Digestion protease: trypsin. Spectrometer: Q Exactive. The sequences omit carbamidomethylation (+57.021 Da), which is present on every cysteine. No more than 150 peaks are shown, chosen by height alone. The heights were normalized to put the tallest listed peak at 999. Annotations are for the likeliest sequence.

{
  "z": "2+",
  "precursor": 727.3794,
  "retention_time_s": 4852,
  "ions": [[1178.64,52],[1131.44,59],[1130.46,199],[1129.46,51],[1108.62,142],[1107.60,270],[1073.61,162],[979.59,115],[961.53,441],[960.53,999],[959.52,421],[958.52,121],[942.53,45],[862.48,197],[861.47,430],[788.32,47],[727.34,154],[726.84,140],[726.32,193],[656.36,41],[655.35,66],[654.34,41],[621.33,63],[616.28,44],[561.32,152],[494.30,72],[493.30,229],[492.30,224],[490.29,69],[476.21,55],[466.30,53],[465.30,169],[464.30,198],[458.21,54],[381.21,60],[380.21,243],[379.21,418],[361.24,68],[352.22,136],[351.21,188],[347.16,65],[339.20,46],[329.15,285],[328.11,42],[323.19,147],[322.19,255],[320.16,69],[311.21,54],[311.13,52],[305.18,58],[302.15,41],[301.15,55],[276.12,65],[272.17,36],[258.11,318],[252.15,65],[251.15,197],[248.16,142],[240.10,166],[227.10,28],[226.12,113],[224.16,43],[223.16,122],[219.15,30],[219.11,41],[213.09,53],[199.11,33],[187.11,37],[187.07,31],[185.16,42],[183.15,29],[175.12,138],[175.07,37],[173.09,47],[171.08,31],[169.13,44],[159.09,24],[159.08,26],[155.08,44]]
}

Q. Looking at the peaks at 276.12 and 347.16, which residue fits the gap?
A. The match is alanine (A): gap 71.04, residue mass 71.04.

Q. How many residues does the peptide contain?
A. A total of 14 residues.

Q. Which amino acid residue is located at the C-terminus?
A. Lysine [K].

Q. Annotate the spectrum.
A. 248.16 y2 +TK, 361.24 y3 +L, 490.29 y4 +E, 561.32 y5 +A, 861.47 y8 +SNV, 960.53 y9 +V, 1107.60 y10 +F, 1178.64 y11 +A, 175.07 b2 +SS, 276.12 b3 +T, 347.16 b4 +A, 379.21 y7-NH3++, 942.53 y9-H2O, 258.11 b3-H2O, 329.15 b4-H2O, 476.21 b5-H2O, 155.08 TA-H2O internal, 173.09 TA internal, 187.11 VS internal, 219.11 AF internal, 301.15 VSN internal, 302.15 TAF-H2O internal, 320.16 TAF internal, 862.48 y8 isotope, 961.53 y9 isotope

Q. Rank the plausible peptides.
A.
- SSTAFVSNVAELTK (prob. 99%)

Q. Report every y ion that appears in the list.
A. y2, y3, y4, y5, y8, y9, y10 and y11.

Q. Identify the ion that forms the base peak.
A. The identity of the m/z 960.53 peak is y9: the last 9 residues (VSNVAELTK), charge 1+.

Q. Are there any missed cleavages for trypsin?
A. Missed cleavages: none.